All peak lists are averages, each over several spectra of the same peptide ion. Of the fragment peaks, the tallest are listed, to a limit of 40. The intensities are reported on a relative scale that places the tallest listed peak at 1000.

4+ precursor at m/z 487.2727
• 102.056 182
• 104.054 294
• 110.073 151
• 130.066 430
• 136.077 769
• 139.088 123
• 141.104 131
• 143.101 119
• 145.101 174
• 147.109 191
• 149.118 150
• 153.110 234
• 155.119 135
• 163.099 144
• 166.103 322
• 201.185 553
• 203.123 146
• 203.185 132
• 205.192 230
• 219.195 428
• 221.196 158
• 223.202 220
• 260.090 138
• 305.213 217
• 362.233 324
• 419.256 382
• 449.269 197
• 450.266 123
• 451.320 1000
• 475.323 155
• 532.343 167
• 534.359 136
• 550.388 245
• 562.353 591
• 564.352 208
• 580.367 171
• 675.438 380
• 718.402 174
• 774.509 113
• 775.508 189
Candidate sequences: {"[+304.2054]-GLENLSGDLYEK[+304.2054]": "highly likely, 90%"}
Mods: an iTRAQ 8-plex tag on the N-terminus and an iTRAQ 8-plex tag on K12
Formula: C72[13C]14H140N20[15N]2O28
Calculated mass: 1945.0618 Da
Bond coverage: 5 of 11
Source protein: Aminopeptidase N (pepN, P04825)
Location: 853-864
Taxon: Escherichia coli
Marked peaks:
• 102.056 182 E immonium
• 104.054 294 ?
• 110.073 151 ?
• 130.066 430 ?
• 136.077 769 Y immonium
• 139.088 123 ?
• 141.104 131 ?
• 143.101 119 ?
• 145.101 174 ?
• 147.109 191 ?
• 149.118 150 ?
• 153.110 234 ?
• 155.119 135 ?
• 163.099 144 ?
• 166.103 322 ?
• 201.185 553 ?
• 203.123 146 ?
• 203.185 132 ?
• 205.192 230 ?
• 219.195 428 ?
• 221.196 158 ?
• 223.202 220 ?
• 260.090 138 internal-SGD
• 305.213 217 cleaved tag
• 362.233 324 b1
• 419.256 382 ?
• 449.269 197 ?
• 450.266 123 ?
• 451.320 1000 y1
• 475.323 155 b2
• 532.343 167 ?
• 534.359 136 ?
• 550.388 245 ?
• 562.353 591 y2-H2O
• 564.352 208 ?
• 580.367 171 y2
• 675.438 380 ?
• 718.402 174 b4
• 774.509 113 ?
• 775.508 189 ?

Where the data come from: The sample originates from Escherichia coli. The method of fragmentation was HCD.